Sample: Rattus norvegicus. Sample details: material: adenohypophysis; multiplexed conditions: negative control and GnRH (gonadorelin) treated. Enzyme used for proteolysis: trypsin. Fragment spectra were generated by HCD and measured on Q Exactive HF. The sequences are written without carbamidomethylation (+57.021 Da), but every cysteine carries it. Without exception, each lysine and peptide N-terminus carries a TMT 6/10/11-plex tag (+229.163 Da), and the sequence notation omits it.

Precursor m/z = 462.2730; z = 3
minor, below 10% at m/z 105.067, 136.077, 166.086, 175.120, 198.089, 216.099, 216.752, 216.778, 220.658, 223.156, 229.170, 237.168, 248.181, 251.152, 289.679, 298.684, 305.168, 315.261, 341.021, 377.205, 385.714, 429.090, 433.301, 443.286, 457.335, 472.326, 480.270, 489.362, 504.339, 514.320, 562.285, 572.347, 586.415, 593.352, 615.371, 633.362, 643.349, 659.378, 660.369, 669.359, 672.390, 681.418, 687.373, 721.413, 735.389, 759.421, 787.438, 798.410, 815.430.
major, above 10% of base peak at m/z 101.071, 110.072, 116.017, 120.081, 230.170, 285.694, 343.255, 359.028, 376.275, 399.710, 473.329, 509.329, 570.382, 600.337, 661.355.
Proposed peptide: IPCSQPPK 99%
PTMs: only the fixed ones
Calculated mass: 1383.7950 Da
Precursor error: +1.6 ppm
Matched intensity: 52%
Bonds covered: 6 of 7
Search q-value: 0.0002
Neutral mass: 1383.797 Da
Residues whose order the peaks leave open: P2-C3
Fragment matches: 376.275 (y1+ +K), 473.329 (y2+ +P), 237.168 (y2++), 570.382 (y3+ +P), 285.694 (y3++), 343.255 (b1+ +I), 600.337 (b3+ +PC), 687.373 (b4+ +S), 815.430 (b5+ +Q), 681.418 (y4-NH3+), 669.359 (b4-H2O+), 798.410 (b5-NH3+), 315.261 (a1+), 572.347 (a3+), 659.378 (a4+), 787.438 (a5+), 198.089 (internal-SQ-H2O), 216.099 (internal-SQ), 101.071 (Q immonium), 230.170 (cleaved tag)